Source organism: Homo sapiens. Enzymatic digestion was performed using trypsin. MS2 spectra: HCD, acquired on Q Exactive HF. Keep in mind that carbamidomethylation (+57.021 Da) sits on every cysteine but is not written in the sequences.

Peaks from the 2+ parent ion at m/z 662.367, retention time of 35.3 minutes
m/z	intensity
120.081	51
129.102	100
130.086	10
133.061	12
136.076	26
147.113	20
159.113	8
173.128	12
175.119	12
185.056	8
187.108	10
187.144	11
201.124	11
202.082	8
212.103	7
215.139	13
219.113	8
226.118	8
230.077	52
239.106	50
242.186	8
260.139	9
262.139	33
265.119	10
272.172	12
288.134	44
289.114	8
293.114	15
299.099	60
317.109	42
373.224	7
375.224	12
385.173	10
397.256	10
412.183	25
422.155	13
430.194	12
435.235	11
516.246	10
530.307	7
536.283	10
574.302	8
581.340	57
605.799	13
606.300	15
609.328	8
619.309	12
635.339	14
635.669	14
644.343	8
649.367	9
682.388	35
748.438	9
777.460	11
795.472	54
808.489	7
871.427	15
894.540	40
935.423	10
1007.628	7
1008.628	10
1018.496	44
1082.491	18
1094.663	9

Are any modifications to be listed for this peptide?
None to report.

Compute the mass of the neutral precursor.
1322.719 Da [(m/z − 1.00728) × 2].

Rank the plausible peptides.
DNSLVLTPSHIK
Estimated probability: 99%

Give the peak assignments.
y1-18 at 129.102; b3-18 at 299.099; y5 at 581.340; y7 at 795.472; b2 at 230.077; b3 at 317.109; y8 at 894.540; y6 at 682.388; b4-18 at 412.183; y1 at 147.113; b4 at 430.194; y7-18 at 777.460; int PSHI at 435.235; y1-17 at 130.086; y3 at 397.256; y10 at 1094.663; a2 at 202.082; y2-18 at 242.186; a3 at 289.114; y9 at 1007.628

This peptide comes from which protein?
Cyclin-dependent kinase 7 (CDK7, P50613), residues 104 to 115.

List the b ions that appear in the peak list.
b2, b3 and b4.

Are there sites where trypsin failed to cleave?
Zero.